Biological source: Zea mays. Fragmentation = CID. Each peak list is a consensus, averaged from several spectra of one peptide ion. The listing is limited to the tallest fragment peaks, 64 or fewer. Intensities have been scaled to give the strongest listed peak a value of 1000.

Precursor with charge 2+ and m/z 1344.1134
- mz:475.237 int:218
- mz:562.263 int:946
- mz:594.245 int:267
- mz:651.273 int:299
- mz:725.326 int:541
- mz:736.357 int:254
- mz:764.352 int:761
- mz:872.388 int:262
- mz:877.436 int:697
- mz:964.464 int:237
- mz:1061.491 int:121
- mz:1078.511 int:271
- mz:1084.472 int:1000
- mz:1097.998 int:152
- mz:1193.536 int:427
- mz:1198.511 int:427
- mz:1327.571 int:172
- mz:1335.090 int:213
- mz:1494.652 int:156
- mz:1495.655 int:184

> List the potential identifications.
VMDFTGILSNDPAQNPDFYSWNR
Confidence: almost certain
Next best: n/a

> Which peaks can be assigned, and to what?
475.237: y3+ | 562.263: y4+ | 725.326: y5+ | 872.388: y6+ | 1084.472: y8+ | 1198.511: y9+ | 1494.652: y12+ | 1097.998: y19++ | 594.245: b5+ | 651.273: b6+ | 764.352: b7+ | 877.436: b8+ | 964.464: b9+ | 1078.511: b10+ | 1193.536: b11+ | 1061.491: b10-NH3+ | 736.357: a7+ | 1335.090: parent-H2O++ | 1495.655: y12+ M+1